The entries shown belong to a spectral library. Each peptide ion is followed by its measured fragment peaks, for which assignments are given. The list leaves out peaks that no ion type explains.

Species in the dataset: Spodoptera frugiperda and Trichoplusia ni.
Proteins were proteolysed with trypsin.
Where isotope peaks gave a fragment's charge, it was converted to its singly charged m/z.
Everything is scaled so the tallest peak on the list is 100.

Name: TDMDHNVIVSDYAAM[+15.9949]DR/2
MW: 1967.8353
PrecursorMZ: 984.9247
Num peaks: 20
175.12 40 y1
217.08 9 b2
252.11 13 internal-HN
572.22 54 a5
600.21 29 b5
678.32 15 y6-CH4SO
714.25 87 b6
742.32 32 y6
813.33 67 b7
926.40 39 b8
944.39 60 y8
979.44 68 y9-CH4SO
1025.46 14 b9
1043.45 79 y9
1092.53 82 y10-CH4SO
1156.53 80 y10
1191.60 58 y11-CH4SO
1255.60 16 y11
1305.64 82 y12-CH4SO
1968.85 100 precursor
Conf.: very strong

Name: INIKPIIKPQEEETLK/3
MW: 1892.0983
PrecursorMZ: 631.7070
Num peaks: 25
129.10 32 y1-H2O
130.09 3 y1-NH3
147.11 9 y1
200.14 5 a2
211.11 2 b2-NH3
228.13 41 b2
242.19 12 y2-H2O
324.23 7 internal-PII
341.22 3 b3
487.24 16 y8^2
518.30 2 y13^3
551.29 3 y9^2
626.03 2 precursor-NH3^3
679.45 3 b6
703.89 2 y12-H2O^2
748.39 2 y6
776.94 13 y13^2
792.54 3 b7
833.50 3 y14^2
973.48 51 y8
1101.57 8 y9
1214.67 6 y10
1424.80 100 y12
1780.01 9 y15
1893.11 46 precursor
Conf.: very strong

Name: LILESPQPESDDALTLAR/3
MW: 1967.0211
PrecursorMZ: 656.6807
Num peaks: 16
175.12 5 y1
199.18 34 a2
227.18 29 b2
340.26 6 b3
460.29 34 y4
472.24 7 y9-H2O^2
556.34 10 b5
573.37 9 y5
594.30 18 y11^2
644.41 13 y6
698.34 9 y13-NH3^2
759.44 8 y7
874.47 7 y8
961.50 75 y9
1169.59 9 y11-H2O
1187.59 100 y11
Conf.: very strong